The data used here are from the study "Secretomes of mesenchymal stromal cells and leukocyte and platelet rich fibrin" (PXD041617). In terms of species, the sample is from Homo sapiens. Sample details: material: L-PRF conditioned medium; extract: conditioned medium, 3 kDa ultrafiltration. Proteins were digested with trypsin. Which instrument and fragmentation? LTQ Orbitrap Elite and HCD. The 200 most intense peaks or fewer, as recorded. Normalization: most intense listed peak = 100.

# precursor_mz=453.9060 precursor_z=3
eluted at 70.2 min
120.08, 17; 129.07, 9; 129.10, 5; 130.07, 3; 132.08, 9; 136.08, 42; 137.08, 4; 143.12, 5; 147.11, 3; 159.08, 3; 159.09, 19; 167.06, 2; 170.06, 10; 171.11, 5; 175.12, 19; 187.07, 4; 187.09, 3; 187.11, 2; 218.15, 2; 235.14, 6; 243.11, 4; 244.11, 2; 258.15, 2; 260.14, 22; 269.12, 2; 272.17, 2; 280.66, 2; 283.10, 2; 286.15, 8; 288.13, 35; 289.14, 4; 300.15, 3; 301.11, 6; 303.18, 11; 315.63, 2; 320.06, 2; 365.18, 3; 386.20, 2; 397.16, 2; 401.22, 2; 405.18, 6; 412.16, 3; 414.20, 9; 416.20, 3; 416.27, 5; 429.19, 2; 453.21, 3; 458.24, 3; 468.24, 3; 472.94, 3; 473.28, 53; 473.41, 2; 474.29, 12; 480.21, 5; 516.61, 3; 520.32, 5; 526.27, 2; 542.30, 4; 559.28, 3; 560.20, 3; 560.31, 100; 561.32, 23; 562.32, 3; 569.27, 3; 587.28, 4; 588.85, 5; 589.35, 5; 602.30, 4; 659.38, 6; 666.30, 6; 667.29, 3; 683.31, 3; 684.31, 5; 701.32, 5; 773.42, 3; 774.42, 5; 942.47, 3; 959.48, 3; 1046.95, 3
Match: TWIGENVSGLQR
Confidence: 0.99
Share of listed intensity explained: 66%
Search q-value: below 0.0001
Species: Homo sapiens
Neutral mass: 1358.696 Da
Termini: one end was not made by the enzyme
Order not shown by the fragments: T1-W2
Ions assigned: 560.31 is y5+; 473.28 is y4+; 288.13 is b2+; 561.32 is y5+ isotope; 260.14 is a2+; 159.09 is imm. W; 175.12 is y1+; 474.29 is y4+ isotope; 303.18 is y2+; 414.20 is internal-IGEN; 286.15 is y2-NH3+; 659.38 is y6+; 301.11 is internal-GEN; 701.32 is b6+; 684.31 is b6-NH3+; 171.11 is internal-IG; 143.12 is internal-IG-CO; 416.27 is y3+; 587.28 is b5+; 187.07 is internal-GE; 542.30 is y5-H2O+; 289.14 is b2+ isotope; 683.31 is b6-H2O+; 569.27 is b5-H2O+; 559.28 is a5+; 159.08 is internal-GE-CO; 300.15 is internal-IGE; 773.42 is y7+; 562.32 is y5+ 2nd isotope; 458.24 is b4+; 942.47 is y9-NH3+; 959.48 is y9+; 280.66 is y5++; 386.20 is internal-SGLQ; 258.15 is internal-SGL; 401.22 is b3+; 283.10 is internal-GEN-H2O; 187.11 is internal-VS